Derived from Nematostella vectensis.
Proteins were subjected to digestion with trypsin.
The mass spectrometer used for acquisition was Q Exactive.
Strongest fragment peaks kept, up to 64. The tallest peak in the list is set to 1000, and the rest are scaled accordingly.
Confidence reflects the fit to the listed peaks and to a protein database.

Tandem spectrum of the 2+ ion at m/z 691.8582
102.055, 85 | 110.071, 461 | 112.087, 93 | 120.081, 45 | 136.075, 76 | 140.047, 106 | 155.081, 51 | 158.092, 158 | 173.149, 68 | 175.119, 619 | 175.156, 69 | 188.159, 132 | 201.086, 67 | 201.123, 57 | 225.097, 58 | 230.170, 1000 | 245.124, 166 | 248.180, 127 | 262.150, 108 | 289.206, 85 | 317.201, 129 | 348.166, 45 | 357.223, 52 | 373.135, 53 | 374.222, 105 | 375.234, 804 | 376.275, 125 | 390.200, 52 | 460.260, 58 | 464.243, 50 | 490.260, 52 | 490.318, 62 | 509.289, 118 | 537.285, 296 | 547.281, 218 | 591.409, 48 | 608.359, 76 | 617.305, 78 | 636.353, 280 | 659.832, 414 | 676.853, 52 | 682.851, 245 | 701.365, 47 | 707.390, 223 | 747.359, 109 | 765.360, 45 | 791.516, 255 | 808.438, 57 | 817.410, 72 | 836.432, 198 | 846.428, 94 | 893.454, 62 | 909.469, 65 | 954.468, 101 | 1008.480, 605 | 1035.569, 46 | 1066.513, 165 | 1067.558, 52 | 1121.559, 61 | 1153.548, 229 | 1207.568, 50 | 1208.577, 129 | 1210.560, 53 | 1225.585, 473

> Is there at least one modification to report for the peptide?
Yes, the peptide carries a TMT 6/10/11-plex tag on the N-terminus.

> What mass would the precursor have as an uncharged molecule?
1381.702 Da; that is (m/z − 1.00728) times 2.

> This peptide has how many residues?
A total of 11 residues.

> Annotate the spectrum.
imm E = 102.055, imm R-NH3 = 112.087, imm Y = 136.075, y1-NH3 = 158.092, y1 = 175.119, internal AE = 201.086, internal LS = 201.123, intact tag = 230.170, y2-NH3 = 245.124, y2 = 262.150, a1 = 289.206, b1 = 317.201, y3-H2O = 357.223, internal AEGD = 373.135, b2 = 374.222, y3 = 375.234, y4 = 490.260, a3 = 509.289, b3 = 537.285, y5 = 547.281, a4 = 608.359, b4 = 636.353, p-H2O^2 = 682.851, b5 = 707.390, y7 = 747.359, a6 = 808.438, b6 = 836.432, y8 = 846.428, b7 = 893.454, b8 = 1008.480, y10 = 1066.513, b9 = 1121.559

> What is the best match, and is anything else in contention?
{"(tmt)-SGYVAEGDLSR": "99%"}

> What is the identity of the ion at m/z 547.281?
The ion y5 accounts for m/z 547.281: the last 5 residues (GDLSR), charge 1+.

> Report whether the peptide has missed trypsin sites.
Zero.